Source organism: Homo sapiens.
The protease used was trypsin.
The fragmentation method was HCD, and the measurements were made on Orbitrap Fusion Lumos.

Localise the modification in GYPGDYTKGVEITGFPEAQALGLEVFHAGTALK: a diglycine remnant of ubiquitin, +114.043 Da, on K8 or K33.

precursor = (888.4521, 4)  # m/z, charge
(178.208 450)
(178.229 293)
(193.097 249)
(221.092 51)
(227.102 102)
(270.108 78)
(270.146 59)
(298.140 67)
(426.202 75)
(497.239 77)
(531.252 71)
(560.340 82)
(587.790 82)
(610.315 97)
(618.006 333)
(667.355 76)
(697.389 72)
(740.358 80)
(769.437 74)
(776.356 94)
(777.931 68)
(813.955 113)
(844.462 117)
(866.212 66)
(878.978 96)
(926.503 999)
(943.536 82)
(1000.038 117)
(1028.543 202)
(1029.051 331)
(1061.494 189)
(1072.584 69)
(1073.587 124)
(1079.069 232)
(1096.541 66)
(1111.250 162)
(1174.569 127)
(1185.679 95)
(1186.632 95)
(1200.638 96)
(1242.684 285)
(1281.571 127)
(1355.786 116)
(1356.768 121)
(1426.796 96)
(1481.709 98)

Take y18 3+ at 618.006, y18 2+ at 926.503 and y12 at 1242.684: this evidence fits K8 and not K33. Position of the modification: K8. Written out: GYPGDYTK[+114.0429]GVEITGFPEAQALGLEVFHAGTALK.

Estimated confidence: very high
Matched peaks: 193.097 is a2; 221.092 is b2; 227.102 is internal PE; 270.108 is internal PGD; 298.140 is internal PEA; 497.239 is internal PEAQA; 560.340 is y6; 610.315 is internal PEAQAL; 618.006 is y18 3+; 697.389 is y7; 769.437 is y15-NH3 2+; 776.356 is internal PGDYTK[+114.0429]; 777.931 is y15 2+; 844.462 is y8; 926.503 is y18 2+; 943.536 is y9; 1000.038 is y19 2+; 1028.543 is y20 2+; 1029.051 is y20 2+ isotope; 1072.584 is y10; 1079.069 is y21 2+; 1174.569 is b22-H2O 2+; 1185.679 is y11; 1242.684 is y12; 1281.571 is b11; 1355.786 is y13; 1426.796 is y14